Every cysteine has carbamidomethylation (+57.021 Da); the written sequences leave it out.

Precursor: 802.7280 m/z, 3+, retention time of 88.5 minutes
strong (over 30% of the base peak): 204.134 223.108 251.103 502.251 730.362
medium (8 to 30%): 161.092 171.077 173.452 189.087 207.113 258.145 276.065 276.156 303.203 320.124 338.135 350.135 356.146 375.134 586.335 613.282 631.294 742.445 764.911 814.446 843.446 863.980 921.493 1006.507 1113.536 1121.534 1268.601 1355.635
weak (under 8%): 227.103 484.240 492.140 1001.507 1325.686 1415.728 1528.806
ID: TSN[Deamidated]TCDVVLEDCRIPASALVGK
How sure: 80%
Alternatives: TSNTCDVVLEDCRIPASALVGK as its M+1 isotope [20%]
The 1 Da shift has two readings: isotope or deamidation.
From protein: Acyl-CoA dehydrogenase, C-terminal domain protein (acdA, D5REL3) | Position in protein: 204-225
Ions assigned (first sequence):
* 204.134 = y2+ +GK
* 303.203 = y3+ +V
* 742.445 = y8+
* 586.335 = y11++ +CRI
* 1415.728 = y13+ +ED
* 1528.806 = y14+ +L
* 764.911 = y14++
* 814.446 = y15++ +V
* 863.980 = y16++ +V
* 921.493 = y17++ +D
* 1001.507 = y18++ +C
* 189.087 = b2+ +TS
* 171.077 = b2-H2O+
* 1121.534 = b21-H2O++
* 161.092 = a2+
* 375.134 = int CDV
* 492.140 = int N[Deamidated]TCD

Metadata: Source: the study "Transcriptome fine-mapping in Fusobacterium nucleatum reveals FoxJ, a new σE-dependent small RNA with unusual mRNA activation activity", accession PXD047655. The sample was sourced from Fusobacterium nucleatum subsp. nucleatum ATCC 23726. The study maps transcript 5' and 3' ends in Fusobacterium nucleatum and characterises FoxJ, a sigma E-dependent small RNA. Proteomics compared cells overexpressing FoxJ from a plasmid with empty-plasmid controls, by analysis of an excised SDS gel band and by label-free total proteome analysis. Recorded for this sample: strain: ATCC 23726; material: cells; genome: NZ_CP028109.1. Digestion of the proteins employed trypsin. Run on Orbitrap Fusion, fragmented with HCD.